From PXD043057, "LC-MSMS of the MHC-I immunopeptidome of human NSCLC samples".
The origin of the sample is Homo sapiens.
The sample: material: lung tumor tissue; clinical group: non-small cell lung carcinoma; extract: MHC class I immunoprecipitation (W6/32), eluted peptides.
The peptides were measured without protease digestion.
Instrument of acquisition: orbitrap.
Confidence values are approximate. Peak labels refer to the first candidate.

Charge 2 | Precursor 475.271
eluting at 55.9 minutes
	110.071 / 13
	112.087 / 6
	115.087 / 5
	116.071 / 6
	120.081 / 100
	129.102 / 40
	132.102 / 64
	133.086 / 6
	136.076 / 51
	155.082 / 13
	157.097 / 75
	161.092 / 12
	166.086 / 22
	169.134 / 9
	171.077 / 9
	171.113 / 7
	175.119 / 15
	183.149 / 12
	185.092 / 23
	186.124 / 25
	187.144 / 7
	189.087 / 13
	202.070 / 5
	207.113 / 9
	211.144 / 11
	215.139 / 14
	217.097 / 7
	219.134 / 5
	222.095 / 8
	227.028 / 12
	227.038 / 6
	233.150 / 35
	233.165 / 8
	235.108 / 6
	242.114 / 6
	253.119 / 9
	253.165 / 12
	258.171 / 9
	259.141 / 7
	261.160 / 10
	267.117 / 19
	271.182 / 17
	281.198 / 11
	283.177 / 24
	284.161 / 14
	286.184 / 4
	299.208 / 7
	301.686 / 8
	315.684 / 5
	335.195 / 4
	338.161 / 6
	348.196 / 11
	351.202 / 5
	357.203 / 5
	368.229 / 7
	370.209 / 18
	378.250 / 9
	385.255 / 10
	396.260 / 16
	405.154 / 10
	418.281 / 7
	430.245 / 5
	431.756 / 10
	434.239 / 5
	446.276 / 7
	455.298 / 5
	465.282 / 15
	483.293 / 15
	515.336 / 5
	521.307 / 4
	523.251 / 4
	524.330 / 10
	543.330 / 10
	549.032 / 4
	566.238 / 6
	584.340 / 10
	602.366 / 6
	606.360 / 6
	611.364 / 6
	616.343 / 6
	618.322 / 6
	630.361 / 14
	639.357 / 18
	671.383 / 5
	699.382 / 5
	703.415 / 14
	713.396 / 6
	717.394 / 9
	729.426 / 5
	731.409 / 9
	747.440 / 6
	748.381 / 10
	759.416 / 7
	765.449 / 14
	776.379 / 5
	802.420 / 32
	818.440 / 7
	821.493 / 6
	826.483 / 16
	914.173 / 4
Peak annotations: {"132.102": "y1", "233.150": "y2", "765.449": "y7", "431.756": "y8++", "185.092": "b2", "242.114": "b3", "370.209": "b4", "483.293": "b5", "630.361": "b6", "315.684": "b6++", "717.394": "b7", "818.440": "b8", "215.139": "y2-H2O", "747.440": "y7-H2O", "465.282": "b5-H2O", "699.382": "b7-H2O", "157.097": "a2", "455.298": "a5", "602.366": "a6", "283.177": "PGK internal", "299.208": "GKI internal", "396.260": "PGKI internal", "446.276": "GKIF internal", "543.330": "PGKIF internal", "120.081": "immonium F"}
Assignment: SPGKIFSTL - 0.99
Molecular formula: C44H72N10O13 | Calculated mass: 948.5280 Da | Share of listed intensity explained: 40% | Bond coverage: 8 of 8 | Protein's organism: Homo sapiens | Observed mass: 948.527 Da | Order taken from the database: none